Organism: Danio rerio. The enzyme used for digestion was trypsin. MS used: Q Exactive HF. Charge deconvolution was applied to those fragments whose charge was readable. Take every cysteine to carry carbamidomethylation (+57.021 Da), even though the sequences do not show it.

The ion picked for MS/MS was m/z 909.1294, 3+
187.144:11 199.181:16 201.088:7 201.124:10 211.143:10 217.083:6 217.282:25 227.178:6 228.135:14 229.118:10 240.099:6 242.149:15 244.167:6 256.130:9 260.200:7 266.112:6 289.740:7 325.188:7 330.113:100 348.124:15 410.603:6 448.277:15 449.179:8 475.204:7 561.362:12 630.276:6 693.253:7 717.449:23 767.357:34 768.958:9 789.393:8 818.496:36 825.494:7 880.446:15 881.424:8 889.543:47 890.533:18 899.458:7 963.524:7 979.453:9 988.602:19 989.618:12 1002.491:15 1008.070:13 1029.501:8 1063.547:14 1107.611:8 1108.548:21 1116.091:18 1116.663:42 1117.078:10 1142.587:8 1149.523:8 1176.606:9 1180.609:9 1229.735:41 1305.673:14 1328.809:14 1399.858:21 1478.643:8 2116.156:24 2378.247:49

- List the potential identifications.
  EAM(ox)FDTYDTVHAVLQVATGVISTLK (0.99)

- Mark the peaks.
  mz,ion
201.088,b2
201.124,TV internal
217.083,DT internal
228.135,QV internal
242.149,LQ internal
260.200,y2
330.113,b3-H2O
348.124,b3
448.277,y4
561.362,y5
693.253,b6-H2O
717.449,y7
768.958,y15^2+
818.496,y8
889.543,y9
988.602,y10
1008.070,y19^2+
1116.091,y21^2+
1116.663,y11
1180.609,y22-H2O^2+
1229.735,y12
1328.809,y13
1399.858,y14
1478.643,b13-H2O
2116.156,y20
2378.247,y22